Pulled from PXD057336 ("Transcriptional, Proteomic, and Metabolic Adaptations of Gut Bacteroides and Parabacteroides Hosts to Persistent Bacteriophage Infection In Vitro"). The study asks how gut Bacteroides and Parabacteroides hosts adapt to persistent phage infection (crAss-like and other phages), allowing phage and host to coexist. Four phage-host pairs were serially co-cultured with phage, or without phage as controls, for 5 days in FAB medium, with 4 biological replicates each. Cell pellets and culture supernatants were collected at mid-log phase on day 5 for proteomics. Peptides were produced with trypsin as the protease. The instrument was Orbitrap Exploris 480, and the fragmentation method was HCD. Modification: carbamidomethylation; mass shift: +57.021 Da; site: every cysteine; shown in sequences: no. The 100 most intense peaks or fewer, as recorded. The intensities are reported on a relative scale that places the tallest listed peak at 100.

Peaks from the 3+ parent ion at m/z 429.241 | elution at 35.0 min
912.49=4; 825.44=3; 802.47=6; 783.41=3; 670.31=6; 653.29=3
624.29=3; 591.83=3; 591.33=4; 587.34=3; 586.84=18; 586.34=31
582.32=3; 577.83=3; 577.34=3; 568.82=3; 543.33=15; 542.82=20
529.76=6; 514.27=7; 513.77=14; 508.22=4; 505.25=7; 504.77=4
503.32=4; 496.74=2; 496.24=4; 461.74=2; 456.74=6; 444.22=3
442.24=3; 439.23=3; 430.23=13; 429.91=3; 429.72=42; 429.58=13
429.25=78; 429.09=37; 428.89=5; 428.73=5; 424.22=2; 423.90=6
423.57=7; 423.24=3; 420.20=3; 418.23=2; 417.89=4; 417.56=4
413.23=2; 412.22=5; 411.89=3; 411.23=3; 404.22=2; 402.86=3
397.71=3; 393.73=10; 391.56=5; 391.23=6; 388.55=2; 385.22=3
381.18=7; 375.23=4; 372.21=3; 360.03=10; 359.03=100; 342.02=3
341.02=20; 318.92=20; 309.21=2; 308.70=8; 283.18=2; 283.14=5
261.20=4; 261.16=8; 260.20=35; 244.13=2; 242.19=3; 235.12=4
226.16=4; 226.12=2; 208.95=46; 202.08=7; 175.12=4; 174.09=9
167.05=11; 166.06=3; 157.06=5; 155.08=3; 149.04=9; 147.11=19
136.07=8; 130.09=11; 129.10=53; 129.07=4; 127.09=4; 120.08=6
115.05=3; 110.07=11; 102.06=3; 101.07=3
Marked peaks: 147.11 is y1, 260.20 is y2, 375.23 is y3, 503.32 is y4, 308.70 is y5^2, 802.47 is y7, 542.82 is y10^2, 586.34 is y11^2, 391.23 is y11^3, 202.08 is b2, 670.31 is b7, 783.41 is b8, 513.77 is b10^2, 129.10 is y1-18, 130.09 is y1-17, 242.19 is y2-18, 577.34 is y11-18^2, 653.29 is b7-17, 504.77 is b10-18^2, 505.25 is b10-17^2, 174.09 is a2, 423.24 is p-18^3, 423.57 is p-17^3, 283.18 is internal-GPK, 412.22 is internal-PKGE, 102.06 is imm(E), 261.20 is y2 iso1, 309.21 is y5^2 iso1, 391.56 is y11^3 iso1, 543.33 is y10^2 iso1, 577.83 is y11-18^2 iso1, 586.84 is y11^2 iso1, 587.34 is y11^2 iso2
Putative peptide: NSGPKGEIKDLK (0.99)
Mods: none; Calculated mass: 1284.7038 Da; Explained intensity: 35%